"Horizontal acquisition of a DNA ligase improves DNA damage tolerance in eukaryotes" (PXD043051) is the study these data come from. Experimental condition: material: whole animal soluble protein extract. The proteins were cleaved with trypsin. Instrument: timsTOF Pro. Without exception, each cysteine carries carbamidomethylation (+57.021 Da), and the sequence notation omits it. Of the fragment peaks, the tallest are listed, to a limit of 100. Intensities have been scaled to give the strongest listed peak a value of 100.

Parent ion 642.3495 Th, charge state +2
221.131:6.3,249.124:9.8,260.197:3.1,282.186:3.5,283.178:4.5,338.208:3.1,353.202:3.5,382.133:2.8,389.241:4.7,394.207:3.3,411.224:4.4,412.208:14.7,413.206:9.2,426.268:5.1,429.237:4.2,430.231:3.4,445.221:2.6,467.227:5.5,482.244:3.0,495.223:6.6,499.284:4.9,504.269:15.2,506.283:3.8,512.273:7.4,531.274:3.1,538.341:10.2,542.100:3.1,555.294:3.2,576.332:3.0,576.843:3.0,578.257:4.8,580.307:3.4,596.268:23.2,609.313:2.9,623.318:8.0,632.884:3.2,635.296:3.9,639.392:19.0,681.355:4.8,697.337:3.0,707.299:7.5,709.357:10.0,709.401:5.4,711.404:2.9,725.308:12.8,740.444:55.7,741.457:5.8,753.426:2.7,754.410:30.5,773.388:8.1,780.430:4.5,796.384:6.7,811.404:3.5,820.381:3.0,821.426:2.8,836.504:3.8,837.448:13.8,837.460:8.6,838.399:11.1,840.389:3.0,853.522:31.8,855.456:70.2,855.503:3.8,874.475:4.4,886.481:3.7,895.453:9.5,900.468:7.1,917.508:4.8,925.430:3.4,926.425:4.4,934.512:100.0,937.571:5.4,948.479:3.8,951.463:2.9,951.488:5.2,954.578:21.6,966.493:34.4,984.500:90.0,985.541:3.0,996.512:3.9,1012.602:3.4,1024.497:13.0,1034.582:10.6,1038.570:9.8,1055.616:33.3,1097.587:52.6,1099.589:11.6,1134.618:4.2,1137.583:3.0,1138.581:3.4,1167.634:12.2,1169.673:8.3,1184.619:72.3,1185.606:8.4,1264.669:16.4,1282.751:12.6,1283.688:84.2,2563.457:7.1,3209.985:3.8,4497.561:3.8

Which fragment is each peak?
984.500 y8 | 1283.688 prec | 1184.619 y10 | 855.456 y7 | 1097.587 y9 | 966.493 y8-H2O | 754.410 y6 | 504.269 y4 | 837.448 y7-H2O | 1024.497 b9 | 895.453 b8 | 623.318 y5-H2O | 512.273 b5-H2O | 495.223 internal IHDE | 467.227 internal TIHD | 389.241 y3 | 780.430 b7 | 411.224 b4-H2O | 429.237 b4 | 282.186 b3-H2O | 1138.581 b10 M+1 | 260.197 y2 | 1137.583 b10

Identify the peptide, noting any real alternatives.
{"VSIETIHDELK": "very strong"}

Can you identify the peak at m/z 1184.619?
The peak at m/z 1184.619 is assigned to y10, which represents the last 10 residues (SIETIHDELK), charge 1+.

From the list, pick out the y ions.
y2, y3, y4, y6, y7, y8, y9 and y10.